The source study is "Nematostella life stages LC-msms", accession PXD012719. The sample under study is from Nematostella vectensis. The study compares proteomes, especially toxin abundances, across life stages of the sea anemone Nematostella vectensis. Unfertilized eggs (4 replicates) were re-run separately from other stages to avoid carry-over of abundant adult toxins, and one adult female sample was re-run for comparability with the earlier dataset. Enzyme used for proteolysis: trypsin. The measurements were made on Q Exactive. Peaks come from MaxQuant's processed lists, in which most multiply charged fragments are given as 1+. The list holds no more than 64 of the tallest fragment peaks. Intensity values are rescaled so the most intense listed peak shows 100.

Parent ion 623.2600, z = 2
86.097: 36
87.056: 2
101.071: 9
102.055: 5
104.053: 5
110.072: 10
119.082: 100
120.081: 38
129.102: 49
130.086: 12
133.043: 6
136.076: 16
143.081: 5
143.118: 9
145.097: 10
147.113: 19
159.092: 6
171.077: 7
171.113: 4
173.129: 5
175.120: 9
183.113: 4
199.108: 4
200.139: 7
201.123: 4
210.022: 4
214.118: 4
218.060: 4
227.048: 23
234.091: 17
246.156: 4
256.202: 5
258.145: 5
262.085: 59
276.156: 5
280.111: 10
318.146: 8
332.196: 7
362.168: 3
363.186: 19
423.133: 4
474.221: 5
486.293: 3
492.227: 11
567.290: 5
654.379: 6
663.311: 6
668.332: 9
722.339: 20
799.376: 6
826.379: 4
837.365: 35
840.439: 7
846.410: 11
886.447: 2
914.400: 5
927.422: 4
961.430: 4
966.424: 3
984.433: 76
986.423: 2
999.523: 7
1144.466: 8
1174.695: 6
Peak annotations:
- y1 +K, 147.113
- y2 +E, 276.156
- y3 +S, 363.186
- y4 +E, 492.227
- y6 +VM, 722.339
- y7 +D, 837.365
- y8 +F, 984.433
- y9 +C[Carbamidomethyl], 1144.466
- b2 +TC[Carbamidomethyl], 262.085
- y1-H2O, 129.102
- y1-NH3, 130.086
- y2-H2O, 258.145
- y4-H2O, 474.221
- y8-H2O, 966.424
- a2, 234.091
- FDV internal, 362.168
- C[Carbamidomethyl]FD internal, 423.133
- imm(E), 102.055
- imm(M), 104.053
- imm(F), 120.081
- imm(C(cam)), 133.043
Matches:
1. TC[Carbamidomethyl]FDVMESEK (0.99)
Mods: carbamidomethylation on C2; Calculated mass: 1244.5053 Da; Precursor error: +0.1 ppm; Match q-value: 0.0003; Protein match: Glutamine synthetase (NEMVEDRAFT_v1g243257, A7S6S5); Location: 117-126; Precursor neutral mass: 1244.505 Da; Order not fixed by the main ion series: V5-M6